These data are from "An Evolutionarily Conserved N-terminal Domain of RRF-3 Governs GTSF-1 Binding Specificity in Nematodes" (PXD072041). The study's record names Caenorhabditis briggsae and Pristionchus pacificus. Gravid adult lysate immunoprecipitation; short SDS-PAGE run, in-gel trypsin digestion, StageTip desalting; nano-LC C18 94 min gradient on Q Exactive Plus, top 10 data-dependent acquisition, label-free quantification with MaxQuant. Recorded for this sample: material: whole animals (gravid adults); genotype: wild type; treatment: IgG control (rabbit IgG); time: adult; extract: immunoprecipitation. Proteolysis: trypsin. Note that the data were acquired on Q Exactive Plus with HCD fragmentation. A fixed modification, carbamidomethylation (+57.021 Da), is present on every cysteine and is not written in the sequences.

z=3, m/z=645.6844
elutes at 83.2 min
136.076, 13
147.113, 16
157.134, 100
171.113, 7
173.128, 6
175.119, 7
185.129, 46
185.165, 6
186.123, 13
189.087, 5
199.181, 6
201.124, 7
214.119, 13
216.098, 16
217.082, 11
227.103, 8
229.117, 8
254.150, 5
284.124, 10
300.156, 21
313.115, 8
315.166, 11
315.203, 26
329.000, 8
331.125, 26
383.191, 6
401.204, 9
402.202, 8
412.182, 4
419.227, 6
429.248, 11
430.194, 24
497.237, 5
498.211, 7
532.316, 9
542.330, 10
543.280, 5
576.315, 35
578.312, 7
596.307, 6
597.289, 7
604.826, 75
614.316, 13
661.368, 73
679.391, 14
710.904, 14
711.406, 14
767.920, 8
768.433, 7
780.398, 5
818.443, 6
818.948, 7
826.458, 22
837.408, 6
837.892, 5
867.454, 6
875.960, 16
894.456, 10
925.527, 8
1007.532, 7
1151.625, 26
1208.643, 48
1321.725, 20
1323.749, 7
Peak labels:
147.113  y1
157.134  a2
171.113  int. LG
185.129  b2
186.123  int. NV-CO
189.087  int. DT-CO
201.124  y2-NH3
214.119  int. NV
216.098  int. TN
217.082  int. DT
227.103  int. PE
229.117  int. LD
284.124  int. GPE
300.156  b3
313.115  int. DTN-H2O
315.166  int. TNV
315.203  y3
331.125  int. DTN
383.191  b4-H2O
401.204  b4
429.248  y4
430.194  int. DTNV
497.237  b5-H2O
542.330  y5
576.315  y10++
596.307  b6-H2O
597.289  b6-NH3
604.826  y11++
614.316  b6
661.368  y12++
679.391  y6
710.904  y13++
711.406  y13++ isotope
767.920  y14++
818.443  y15++
818.948  y15++ isotope
826.458  y7
867.454  y16-NH3++
875.960  y16++
925.527  y8
1151.625  y10
1208.643  y11
1321.725  y12
Likeliest peptide: ALDTNVLGPEVFHLNPAK [almost certain, 99%]
Mods: none
Calculated monoisotopic mass: 1934.0262 Da
Matched intensity: 85%
Bonds covered: 14 of 17
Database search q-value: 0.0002
Taxon: Pristionchus pacificus
Order not shown by the fragments: A1-L2, P9-E10, P16-A17